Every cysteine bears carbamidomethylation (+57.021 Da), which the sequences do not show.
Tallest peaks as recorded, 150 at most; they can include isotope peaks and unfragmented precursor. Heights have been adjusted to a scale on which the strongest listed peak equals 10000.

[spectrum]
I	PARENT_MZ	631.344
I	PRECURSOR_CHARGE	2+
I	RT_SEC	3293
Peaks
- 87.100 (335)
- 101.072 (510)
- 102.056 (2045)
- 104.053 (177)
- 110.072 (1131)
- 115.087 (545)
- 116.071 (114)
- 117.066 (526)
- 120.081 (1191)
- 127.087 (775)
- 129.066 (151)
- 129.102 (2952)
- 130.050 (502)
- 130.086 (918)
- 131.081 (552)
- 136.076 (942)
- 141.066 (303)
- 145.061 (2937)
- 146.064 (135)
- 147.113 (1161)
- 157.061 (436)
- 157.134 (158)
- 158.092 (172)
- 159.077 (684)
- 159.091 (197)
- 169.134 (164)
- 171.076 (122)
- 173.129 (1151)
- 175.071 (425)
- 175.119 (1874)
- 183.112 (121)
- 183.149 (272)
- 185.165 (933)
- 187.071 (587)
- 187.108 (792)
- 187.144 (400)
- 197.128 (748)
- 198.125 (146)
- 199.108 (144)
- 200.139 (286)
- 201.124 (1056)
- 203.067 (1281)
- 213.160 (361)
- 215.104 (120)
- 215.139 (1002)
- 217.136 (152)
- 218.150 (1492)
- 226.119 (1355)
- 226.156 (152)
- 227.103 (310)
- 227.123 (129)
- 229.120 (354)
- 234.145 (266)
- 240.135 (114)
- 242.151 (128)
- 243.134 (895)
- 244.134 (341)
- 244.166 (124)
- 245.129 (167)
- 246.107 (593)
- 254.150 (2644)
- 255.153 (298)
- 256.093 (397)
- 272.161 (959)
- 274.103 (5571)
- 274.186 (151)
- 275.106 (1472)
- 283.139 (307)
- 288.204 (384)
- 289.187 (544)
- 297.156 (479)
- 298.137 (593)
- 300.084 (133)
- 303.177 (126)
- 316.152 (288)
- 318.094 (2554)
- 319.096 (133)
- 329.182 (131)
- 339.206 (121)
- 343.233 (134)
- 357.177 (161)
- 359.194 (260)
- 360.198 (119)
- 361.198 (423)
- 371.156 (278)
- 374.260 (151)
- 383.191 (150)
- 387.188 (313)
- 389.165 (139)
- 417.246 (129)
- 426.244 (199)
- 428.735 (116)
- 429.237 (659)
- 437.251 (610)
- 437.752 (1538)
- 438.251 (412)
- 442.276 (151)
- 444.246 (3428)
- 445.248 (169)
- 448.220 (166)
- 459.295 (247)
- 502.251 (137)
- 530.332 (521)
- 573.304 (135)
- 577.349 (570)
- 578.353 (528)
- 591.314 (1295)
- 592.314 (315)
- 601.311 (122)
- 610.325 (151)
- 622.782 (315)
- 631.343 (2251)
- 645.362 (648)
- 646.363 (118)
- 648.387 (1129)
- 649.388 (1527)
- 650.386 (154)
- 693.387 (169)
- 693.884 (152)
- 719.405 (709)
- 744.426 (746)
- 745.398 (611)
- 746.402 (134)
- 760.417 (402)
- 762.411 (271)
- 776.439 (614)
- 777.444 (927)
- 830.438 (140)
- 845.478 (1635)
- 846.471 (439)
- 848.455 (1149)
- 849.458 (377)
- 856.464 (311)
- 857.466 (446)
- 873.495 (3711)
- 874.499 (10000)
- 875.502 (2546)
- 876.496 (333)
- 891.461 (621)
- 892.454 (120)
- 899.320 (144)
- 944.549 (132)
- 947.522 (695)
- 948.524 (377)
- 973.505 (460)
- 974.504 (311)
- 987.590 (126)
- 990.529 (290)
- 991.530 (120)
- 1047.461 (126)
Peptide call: ASLVEK(carb)FPEAK, 90%
PTMs: carbamylation on K6
Molecular formula: C57H92N14O18
Calculated monoisotopic mass: 1260.6714 Da
Source protein: Uncharacterized protein (DPMN_034226, A0A9D4M8K8)
Residues: 137-147
Order not shown by the fragments: A1-S2, P8-E9
Peak labels:
m/z 444.25: y4+
m/z 129.10: y1-H2O+
m/z 254.15: b3-H2O+
m/z 631.34: p++
m/z 102.06: E immonium
m/z 218.15: y2+
m/z 591.31: y5+
m/z 120.08: F immonium
m/z 147.11: y1+
m/z 201.12: y2-NH3+
m/z 272.16: b3+
m/z 130.09: y1-NH3+
m/z 159.08: b2+
m/z 891.46: y7+
m/z 131.08: a2+
m/z 973.51: y8-NH3+
m/z 592.31: y5+ isotope
m/z 974.50: y8-NH3+ isotope
m/z 141.07: b2-H2O+
m/z 255.15: b3-H2O+ isotope
m/z 990.53: y8+
m/z 200.14: y2-H2O+
m/z 762.41: y6+
m/z 445.25: y4+ isotope
m/z 573.30: y5-H2O+
m/z 329.18: y3-H2O+
m/z 244.17: a3+
m/z 991.53: y8+ isotope

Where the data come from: Sample origin: Dreissena polymorpha. For digestion, trypsin was used. Instrument used: Q Exactive.